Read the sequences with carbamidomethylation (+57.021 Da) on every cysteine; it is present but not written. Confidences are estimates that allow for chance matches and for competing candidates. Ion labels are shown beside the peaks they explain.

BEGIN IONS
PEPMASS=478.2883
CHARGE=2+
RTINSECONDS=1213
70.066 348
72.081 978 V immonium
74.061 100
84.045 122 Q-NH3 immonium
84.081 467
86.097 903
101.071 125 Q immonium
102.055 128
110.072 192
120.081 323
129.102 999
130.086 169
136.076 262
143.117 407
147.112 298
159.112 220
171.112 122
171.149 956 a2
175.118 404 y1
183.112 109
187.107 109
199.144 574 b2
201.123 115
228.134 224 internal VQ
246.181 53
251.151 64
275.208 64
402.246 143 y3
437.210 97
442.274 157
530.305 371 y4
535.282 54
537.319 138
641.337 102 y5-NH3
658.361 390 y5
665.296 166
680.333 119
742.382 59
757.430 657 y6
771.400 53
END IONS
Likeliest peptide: VVVQQVQR
Match confidence: 0.99
Modified residues: none | Precursor mass error: +1.0 ppm | Cleavages seen: 5 of 7 | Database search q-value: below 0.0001 | Residues whose order the peaks leave open: V6-Q7

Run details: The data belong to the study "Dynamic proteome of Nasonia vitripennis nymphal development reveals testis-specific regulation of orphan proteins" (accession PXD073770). The analysed material came from Nasonia vitripennis. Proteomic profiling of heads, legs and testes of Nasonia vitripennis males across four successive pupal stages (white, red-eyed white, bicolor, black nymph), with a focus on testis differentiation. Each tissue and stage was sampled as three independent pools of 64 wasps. Cleaved with trypsin. Measured on Q Exactive HF.